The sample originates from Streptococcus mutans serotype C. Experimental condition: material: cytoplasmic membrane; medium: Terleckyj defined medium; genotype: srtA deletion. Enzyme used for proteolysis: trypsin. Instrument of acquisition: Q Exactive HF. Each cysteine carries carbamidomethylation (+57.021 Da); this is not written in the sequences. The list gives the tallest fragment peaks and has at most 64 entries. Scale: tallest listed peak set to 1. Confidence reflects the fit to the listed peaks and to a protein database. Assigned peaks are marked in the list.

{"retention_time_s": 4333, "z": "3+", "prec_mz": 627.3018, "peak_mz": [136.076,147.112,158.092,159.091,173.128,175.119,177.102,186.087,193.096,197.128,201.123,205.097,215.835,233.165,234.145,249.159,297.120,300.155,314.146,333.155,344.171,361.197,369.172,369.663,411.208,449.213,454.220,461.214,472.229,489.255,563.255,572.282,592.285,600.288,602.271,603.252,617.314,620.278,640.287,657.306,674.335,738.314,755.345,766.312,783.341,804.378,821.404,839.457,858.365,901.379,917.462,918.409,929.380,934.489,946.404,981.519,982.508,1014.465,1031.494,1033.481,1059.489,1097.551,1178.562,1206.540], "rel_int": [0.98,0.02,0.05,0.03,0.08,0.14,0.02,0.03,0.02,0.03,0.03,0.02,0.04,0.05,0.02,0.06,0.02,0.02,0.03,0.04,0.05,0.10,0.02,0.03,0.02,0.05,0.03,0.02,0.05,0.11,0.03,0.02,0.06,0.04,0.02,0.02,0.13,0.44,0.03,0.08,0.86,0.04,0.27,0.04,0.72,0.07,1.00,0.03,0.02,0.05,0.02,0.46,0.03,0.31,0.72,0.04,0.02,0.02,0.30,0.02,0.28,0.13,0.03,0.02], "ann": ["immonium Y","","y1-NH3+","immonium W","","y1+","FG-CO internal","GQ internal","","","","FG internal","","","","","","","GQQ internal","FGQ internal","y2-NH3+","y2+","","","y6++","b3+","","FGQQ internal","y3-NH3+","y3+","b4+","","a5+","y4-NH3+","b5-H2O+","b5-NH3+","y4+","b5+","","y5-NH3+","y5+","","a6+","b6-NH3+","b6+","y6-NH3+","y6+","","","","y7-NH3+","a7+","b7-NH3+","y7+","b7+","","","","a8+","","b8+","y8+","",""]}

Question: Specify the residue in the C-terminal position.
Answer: Arginine, i.e. R.

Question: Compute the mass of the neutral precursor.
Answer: Using (m/z − 1.00728) × 3, the mass is 1878.884 Da.

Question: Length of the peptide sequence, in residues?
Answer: Residue count: 14.

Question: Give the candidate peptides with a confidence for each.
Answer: RYENGYYLFGQQWR (confidence 99%)